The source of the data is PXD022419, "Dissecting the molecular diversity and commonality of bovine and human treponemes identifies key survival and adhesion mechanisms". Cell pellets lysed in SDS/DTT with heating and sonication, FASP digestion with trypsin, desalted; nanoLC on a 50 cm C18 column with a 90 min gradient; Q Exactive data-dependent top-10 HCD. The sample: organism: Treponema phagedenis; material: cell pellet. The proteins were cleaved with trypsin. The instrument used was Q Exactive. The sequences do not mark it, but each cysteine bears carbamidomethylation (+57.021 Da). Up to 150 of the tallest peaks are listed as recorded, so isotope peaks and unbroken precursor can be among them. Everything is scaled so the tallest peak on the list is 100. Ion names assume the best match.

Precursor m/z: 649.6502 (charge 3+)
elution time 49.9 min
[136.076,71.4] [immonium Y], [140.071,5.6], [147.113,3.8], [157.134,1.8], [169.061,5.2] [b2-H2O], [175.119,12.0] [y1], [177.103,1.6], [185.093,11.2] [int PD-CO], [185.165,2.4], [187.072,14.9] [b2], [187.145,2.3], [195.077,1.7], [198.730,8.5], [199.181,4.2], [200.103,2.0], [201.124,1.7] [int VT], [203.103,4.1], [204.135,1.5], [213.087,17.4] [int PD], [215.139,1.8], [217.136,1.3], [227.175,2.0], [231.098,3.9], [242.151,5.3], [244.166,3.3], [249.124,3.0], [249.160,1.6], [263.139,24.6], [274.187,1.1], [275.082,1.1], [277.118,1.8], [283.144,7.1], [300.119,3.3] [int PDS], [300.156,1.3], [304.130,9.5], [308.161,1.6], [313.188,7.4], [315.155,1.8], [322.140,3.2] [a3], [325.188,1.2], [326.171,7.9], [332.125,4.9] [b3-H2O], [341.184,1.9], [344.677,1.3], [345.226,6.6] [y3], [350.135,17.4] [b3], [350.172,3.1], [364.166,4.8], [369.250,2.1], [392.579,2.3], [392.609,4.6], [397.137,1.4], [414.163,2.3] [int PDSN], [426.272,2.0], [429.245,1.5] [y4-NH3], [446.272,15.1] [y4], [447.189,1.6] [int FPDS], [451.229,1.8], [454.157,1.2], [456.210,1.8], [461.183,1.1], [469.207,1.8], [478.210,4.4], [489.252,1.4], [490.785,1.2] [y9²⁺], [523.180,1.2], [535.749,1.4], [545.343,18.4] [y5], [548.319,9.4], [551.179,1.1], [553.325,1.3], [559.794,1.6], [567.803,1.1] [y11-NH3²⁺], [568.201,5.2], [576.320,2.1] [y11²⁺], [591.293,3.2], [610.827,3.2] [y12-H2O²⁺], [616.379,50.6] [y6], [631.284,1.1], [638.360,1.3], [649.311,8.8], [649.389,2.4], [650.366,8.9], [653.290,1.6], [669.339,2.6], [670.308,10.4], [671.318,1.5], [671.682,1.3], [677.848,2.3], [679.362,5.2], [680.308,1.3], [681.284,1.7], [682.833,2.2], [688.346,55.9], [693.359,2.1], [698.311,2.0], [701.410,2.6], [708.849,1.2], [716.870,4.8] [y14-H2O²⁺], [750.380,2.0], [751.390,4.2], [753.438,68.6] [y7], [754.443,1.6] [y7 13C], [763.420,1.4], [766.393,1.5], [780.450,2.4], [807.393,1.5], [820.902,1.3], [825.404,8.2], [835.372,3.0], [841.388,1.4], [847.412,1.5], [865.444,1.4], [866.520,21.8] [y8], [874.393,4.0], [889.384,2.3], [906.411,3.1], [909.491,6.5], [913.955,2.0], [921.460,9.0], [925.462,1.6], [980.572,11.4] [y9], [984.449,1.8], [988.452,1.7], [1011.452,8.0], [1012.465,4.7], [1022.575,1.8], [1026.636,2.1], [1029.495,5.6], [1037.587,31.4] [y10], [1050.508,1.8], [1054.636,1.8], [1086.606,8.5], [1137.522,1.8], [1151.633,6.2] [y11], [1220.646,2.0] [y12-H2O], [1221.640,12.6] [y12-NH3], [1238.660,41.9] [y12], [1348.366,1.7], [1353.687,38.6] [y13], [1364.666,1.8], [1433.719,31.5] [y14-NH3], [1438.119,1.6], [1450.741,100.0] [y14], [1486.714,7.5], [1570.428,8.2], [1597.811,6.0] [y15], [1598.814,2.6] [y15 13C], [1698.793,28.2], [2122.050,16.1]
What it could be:
  EGYFPDSNGNLHAVTGLR - 0.99
Mods: none | Calculated mass: 1945.9282 Da | Error: +0.3 ppm | Matched intensity: 58% | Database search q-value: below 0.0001 | Observed mass: 1945.929 Da
Probably mixed in: ETIIQAIKPDKDVDGFHPLNCGK, 4+, precursor 649.59. Ions: 147.113 (y1), 204.135 (y2), 231.098 (b2), 364.166 (y3), 478.210 (y4), 591.293 (y5), 688.346 (y6), 825.404 (y7), 1029.495 (y9), 1486.714 (y13), 1698.793 (y15)